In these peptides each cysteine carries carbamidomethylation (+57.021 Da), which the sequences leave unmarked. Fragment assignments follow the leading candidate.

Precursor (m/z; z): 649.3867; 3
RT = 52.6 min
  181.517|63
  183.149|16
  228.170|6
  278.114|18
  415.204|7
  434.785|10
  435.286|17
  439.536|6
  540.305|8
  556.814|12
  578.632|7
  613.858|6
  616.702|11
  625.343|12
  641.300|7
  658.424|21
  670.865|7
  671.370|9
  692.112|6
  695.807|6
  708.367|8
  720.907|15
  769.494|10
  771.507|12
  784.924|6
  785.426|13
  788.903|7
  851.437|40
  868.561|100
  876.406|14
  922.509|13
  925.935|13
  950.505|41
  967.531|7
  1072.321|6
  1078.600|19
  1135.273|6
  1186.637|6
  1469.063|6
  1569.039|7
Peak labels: 658.424 is y6 | 771.507 is y7 +L | 868.561 is y8 +P | 434.785 is y8++ | 415.204 is b4 | 625.343 is b6 +PL | 851.437 is b8 +PE | 950.505 is b9 +V | 1078.600 is b10 +K | 922.509 is a9 | 228.170 is internal VK
Rank 1: SNGRPLPEVKPLSALLRV
Reliability: very likely, 90%
PTMs: none
Calculated mass: 1945.1473 Da
Intensity explained: 46%
From protein: Serine/threonine protein phosphatase 2A regulatory subunit (CHLRE_13g567800v5, A8HS05)
Species: Chlamydomonas reinhardtii
Measured neutral mass: 1945.138 Da
Residues the ladder does not order: S1-R4, P5-L6, P7-E8, S13-V18

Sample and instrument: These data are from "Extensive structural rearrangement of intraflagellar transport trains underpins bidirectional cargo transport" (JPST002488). Taxonomy: Chlamydomonas reinhardtii. Experimental condition: strain: CC-4422 (dhc1b-3, mt+); genotype: dhc1b-3 temperature-sensitive dynein-2 heavy chain mutant; material: cilia; treatment: 34 °C for 10 hours, in situ DSSO cross-linking; medium: Tris-acetate-phosphate (TAP); extract: DSSO cross-linked peptides, size exclusion chromatography fraction; fraction: SEC C4. Proteolytic enzyme: trypsin. What were the spectra measured on? Orbitrap Eclipse.